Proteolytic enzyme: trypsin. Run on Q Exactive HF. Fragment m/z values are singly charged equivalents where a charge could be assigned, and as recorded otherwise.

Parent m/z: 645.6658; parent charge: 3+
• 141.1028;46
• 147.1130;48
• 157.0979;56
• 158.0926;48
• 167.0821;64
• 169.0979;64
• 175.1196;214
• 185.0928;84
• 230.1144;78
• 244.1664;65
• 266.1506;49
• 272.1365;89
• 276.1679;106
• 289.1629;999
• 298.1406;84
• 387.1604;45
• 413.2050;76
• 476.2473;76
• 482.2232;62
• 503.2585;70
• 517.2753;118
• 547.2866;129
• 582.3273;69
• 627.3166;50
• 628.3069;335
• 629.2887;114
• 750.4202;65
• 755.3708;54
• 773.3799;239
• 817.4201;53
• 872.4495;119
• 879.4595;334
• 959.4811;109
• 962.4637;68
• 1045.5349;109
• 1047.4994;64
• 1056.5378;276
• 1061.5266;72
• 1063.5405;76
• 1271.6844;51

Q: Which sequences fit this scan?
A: KAPTPSPAEPSVEPAAETR (high)

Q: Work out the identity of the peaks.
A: 141.1028 is int. AP-CO, 157.0979 is int. PS-CO, 158.0926 is y1-NH3, 167.0821 is int. PS-H2O, 169.0979 is int. AP, 175.1196 is y1, 185.0928 is int. PS, 230.1144 is y4-NH3(2+), 276.1679 is y2, 298.1406 is int. PAE, 413.2050 is int. EPSV, 476.2473 is y4, 482.2232 is int. PSPAE, 547.2866 is y5, 582.3273 is b6, 627.3166 is y6-NH3, 750.4202 is b8, 755.3708 is y7-H2O, 773.3799 is y7, 872.4495 is y8, 879.4595 is b9, 959.4811 is y9, 1045.5349 is b11-H2O, 1056.5378 is y10, 1063.5405 is b11

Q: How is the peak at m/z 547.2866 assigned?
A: What appears at m/z 547.2866 is y5, namely the last 5 residues (AAETR), charge 1+.

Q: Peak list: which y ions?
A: y1, y2, y4, y5, y7, y8, y9 and y10.

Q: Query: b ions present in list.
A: b6, b8, b9 and b11.